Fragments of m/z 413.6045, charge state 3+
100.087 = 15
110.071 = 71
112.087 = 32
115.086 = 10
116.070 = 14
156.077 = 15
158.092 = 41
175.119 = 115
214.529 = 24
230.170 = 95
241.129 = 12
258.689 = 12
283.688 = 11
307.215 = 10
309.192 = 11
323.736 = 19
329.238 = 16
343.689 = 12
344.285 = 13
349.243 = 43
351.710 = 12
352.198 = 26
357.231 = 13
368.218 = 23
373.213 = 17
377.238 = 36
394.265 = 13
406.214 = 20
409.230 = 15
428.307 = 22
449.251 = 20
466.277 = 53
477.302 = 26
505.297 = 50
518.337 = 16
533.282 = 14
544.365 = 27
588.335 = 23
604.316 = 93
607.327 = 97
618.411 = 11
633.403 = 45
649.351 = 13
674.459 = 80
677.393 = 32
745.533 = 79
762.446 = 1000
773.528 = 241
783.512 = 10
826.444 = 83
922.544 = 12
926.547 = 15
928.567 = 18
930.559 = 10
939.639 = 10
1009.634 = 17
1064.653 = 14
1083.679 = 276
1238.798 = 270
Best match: (tmt)-SK(tmt)VPPPR [leaning]
Observed mass: 1237.792 Da
Peaks accounted for: 112.087 immonium R-NH3 | 158.092 y1-NH3 | 175.119 y1 | 230.170 cleaved tag | 352.198 y3-NH3 | 449.251 y4-NH3 | 466.277 y4 | 674.459 b2 | 745.533 a3 | 773.528 b3 | 1238.798 p

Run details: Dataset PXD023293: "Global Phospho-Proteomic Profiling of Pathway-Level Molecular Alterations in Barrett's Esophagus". Sample from Homo sapiens. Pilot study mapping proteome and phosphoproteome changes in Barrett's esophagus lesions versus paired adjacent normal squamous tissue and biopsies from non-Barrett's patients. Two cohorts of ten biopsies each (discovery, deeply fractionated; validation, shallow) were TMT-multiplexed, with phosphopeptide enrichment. The sample: material: esophageal biopsy; multiplexed: Barrett's esophagus, paired adjacent normal and non-Barrett's control biopsies. Digestion enzyme: trypsin. MS/MS acquired on Q Exactive HF-X. Where isotope peaks gave a fragment's charge, it was converted to its singly charged m/z.